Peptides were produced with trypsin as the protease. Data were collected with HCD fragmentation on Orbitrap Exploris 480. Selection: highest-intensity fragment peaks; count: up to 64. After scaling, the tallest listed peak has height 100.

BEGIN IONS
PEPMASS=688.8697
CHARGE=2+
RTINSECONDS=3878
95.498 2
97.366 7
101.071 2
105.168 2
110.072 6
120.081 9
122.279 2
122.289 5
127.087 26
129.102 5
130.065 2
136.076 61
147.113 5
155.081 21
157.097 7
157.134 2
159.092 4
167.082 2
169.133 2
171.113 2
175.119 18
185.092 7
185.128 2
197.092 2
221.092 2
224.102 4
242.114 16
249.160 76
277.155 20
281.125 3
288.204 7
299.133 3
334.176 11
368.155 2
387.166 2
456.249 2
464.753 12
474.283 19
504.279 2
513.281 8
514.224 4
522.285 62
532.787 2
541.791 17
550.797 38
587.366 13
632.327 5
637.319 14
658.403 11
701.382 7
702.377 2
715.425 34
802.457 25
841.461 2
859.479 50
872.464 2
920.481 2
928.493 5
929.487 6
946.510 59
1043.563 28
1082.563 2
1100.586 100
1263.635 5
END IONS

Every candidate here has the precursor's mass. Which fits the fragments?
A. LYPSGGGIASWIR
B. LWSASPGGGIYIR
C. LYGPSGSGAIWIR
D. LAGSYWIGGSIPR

Candidate C, LYGPSGSGAIWIR. The b and y ions that match come to 10 for A, 4 for B, 16 for C and 4 for D.

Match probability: 99%
Assigned peaks: int GP-CO 127.09 | Y immonium 136.08 | int GP 155.08 | int PS-CO 157.10 | int AI-CO 157.13 | W immonium 159.09 | int PS-H2O 167.08 | y1 175.12 | int PS 185.09 | int AI 185.13 | int YG 221.09 | int GPS-H2O 224.10 | int GPS 242.11 | a2 249.16 | b2 277.16 | y2 288.20 | int GPSG 299.13 | b3 334.18 | y9-H2O++ 464.75 | y3 474.28 | y10-H2O++ 513.28 | y10++ 522.29 | y11-H2O++ 541.79 | y11++ 550.80 | y4 587.37 | y12++ 632.33 | y5 658.40 | y6 715.43 | y7 802.46 | y8-H2O 841.46 | y8 859.48 | y9-H2O 928.49 | y9-NH3 929.49 | y9 946.51 | y10 1043.56 | y11 1100.59